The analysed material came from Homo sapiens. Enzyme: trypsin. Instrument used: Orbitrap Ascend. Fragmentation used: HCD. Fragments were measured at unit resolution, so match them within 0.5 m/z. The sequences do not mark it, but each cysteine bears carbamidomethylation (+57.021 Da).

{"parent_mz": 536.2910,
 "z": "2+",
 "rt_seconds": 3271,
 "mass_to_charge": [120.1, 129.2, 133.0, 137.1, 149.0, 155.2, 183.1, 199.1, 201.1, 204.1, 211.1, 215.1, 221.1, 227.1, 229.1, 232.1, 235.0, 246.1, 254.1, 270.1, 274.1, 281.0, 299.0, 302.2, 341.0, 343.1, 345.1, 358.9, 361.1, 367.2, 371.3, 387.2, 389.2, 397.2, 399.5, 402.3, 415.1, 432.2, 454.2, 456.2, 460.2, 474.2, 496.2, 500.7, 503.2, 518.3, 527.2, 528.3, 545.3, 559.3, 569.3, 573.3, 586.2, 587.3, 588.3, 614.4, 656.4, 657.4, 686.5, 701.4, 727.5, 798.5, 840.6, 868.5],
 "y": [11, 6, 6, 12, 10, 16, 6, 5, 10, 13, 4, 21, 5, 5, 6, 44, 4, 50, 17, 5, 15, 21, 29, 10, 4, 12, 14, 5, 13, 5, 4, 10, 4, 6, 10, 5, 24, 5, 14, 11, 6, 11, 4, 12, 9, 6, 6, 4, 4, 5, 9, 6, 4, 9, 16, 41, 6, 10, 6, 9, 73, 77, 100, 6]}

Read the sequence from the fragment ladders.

Given a precursor m/z of 536.2910 and a charge of 2+, the neutral mass equals 1070.567 Da.

y ladder from the C-terminus, baseline water + proton = 19.018:
y? 155.2: +136.2 = a gap, not read here
y? 254.1: +98.9 = V
y? 367.2: +113.1 = L/I
y? 454.2: +87.0 = S
y? 614.4: +160.2 = C(+57.02)
y? 727.5: +113.1 = L/I
y? 840.6: +113.1 = L/I
From: last y ion; to: whole peptide (MH+); difference: 231.0 = maybe A + C(+57.02); order not shown

Here is the b series, read from the N-terminus and starting from a proton (1.007):
b2 232.1: +231.1 = maybe A + C(+57.02); order not shown
b3 345.1: +113.0 = L/I

These steps get as far as {231.1}LLCSLV{136.2}, leaving the gaps open. Each L may be isoleucine.

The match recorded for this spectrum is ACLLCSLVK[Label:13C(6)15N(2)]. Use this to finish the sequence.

AC[Carbamidomethyl] accounts for the 231.1 gap (calc. 231.068).
K[Label:13C(6)15N(2)] accounts for the 136.2 gap (calc. 136.109).
The peptide's calculated mass is 1070.571 Da.

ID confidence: 0.99
Fragment annotation:
y1	155.2
y2	254.1
y3	367.2
y4	454.2
y5	614.4
y6	727.5
y7	840.6
y8^2	500.7
b2	232.1
b3	345.1
y1-H2O	137.1
a2	204.1